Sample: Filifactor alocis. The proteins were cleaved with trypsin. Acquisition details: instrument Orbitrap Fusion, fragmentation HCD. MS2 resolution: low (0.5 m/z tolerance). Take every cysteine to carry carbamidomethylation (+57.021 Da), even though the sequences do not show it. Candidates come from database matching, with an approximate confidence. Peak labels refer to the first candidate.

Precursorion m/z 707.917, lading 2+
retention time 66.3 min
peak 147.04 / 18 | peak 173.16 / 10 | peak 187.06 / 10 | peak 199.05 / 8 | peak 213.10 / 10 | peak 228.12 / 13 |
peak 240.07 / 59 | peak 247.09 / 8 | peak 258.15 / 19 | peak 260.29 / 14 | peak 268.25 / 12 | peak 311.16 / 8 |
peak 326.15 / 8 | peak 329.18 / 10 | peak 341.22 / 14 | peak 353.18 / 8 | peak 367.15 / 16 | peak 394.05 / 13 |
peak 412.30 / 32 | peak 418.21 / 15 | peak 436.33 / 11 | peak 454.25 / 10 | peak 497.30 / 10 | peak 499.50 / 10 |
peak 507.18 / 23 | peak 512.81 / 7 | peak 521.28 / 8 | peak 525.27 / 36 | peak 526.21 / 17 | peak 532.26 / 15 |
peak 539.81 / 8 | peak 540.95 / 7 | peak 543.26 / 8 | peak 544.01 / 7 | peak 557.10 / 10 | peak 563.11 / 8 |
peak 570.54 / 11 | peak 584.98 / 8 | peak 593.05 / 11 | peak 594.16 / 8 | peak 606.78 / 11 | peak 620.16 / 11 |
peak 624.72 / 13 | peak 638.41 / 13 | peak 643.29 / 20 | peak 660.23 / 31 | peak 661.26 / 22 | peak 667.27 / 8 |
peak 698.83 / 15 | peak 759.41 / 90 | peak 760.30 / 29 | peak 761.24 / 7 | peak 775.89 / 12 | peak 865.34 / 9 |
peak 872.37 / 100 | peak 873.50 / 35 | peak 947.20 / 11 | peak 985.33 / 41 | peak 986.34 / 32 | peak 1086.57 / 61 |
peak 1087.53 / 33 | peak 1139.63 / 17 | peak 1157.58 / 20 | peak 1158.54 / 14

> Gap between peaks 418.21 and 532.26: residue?
Taking the difference yields 114.05, in agreement with asparagine (N), residue mass 114.04.

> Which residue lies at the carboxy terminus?
Lysine, i.e. K.

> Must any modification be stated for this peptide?
No, none.

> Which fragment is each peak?
| m/z | ion |
|---|---|
| 147.04 | y(1) |
| 240.07 | b(3)-H2O |
| 258.15 | b(3) |
| 311.16 | b(4)-H2O |
| 329.18 | b(4) |
| 412.30 | b(5)-H2O |
| 418.21 | y(4) |
| 525.27 | b(6)-H2O |
| 526.21 | b(6)-H2O iso1 |
| 532.26 | y(5) |
| 543.26 | b(6) |
| 638.41 | b(7)-H2O |
| 643.29 | y(6)-NH3 |
| 660.23 | y(6) |
| 698.83 | precursor-H2O(2+) |
| 759.41 | y(7) |
| 760.30 | y(7) iso1 |
| 872.37 | y(8) |
| 873.50 | y(8) iso1 |
| 1086.57 | y(10) |
| 1087.53 | y(10) iso1 |
| 1139.63 | y(11)-H2O |
| 1157.58 | y(11) |
| 1158.54 | y(11) iso1 |

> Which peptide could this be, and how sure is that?
1) GTVATLIVQNGTLK	99%

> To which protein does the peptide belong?
Translation initiation factor IF-2 (infB, D6GRX2), residues 450 to 463.

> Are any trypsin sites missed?
No.